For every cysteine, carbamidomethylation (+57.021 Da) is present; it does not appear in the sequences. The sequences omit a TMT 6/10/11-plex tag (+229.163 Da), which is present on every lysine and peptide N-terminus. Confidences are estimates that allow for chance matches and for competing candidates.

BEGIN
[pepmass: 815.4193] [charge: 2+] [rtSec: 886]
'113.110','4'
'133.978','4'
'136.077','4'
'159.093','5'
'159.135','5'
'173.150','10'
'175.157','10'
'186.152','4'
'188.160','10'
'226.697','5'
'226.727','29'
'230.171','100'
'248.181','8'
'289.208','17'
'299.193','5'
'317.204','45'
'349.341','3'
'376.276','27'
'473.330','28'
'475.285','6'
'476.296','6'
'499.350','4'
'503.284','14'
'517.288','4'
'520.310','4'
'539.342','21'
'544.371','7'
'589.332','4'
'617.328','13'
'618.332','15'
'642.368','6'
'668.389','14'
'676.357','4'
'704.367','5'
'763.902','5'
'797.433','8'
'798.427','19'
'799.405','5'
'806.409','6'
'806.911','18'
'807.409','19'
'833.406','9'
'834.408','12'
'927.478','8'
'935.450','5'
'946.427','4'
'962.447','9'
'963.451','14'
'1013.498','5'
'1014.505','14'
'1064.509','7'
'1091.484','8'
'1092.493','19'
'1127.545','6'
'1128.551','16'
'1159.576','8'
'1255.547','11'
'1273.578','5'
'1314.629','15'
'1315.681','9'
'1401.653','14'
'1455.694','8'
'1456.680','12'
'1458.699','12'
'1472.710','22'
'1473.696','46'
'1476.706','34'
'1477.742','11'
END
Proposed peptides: {"SWNSEEEYK": "secure, 99%"}
Molecular formula: C67[13C]8H110N14[15N]2O24 | Calculated mass: 1628.8088 Da | Matched intensity: 42% | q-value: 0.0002 | Stretches of unproven order: none
Fragment ions: immonium Y = 136.077 | immonium W = 159.093 | whole tag = 230.171 | a1 = 289.208 | b1 = 317.204 | y1 = 376.276 | a2 = 475.285 | b2 = 503.284 | y2 = 539.342 | a3 = 589.332 | b3 = 617.328 | y3 = 668.389 | a4 = 676.357 | b4 = 704.367 | y4 = 797.433 | p-H2O²⁺ = 806.409 | p-NH3²⁺ = 806.911 | p-NH3²⁺ 13C = 807.409 | b5 = 833.406 | b6 = 962.447 | y6 = 1013.498 | b7 = 1091.484 | y7 = 1127.545

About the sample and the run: Species: Arabidopsis thaliana. The study compares the proteome response to endoplasmic reticulum stress, induced by tunicamycin, in seedlings of two Arabidopsis ecotypes (Col and Ler) differing in stress sensitivity, with a bzip28 bzip60 double mutant in the Col background as a further control. Untreated and treated seedlings were analysed in three biological replicates using TMT isobaric labelling, so each run holds a mix of conditions. Experimental condition: material: whole seedlings. Protease: trypsin. Which instrument and fragmentation? Q Exactive and HCD.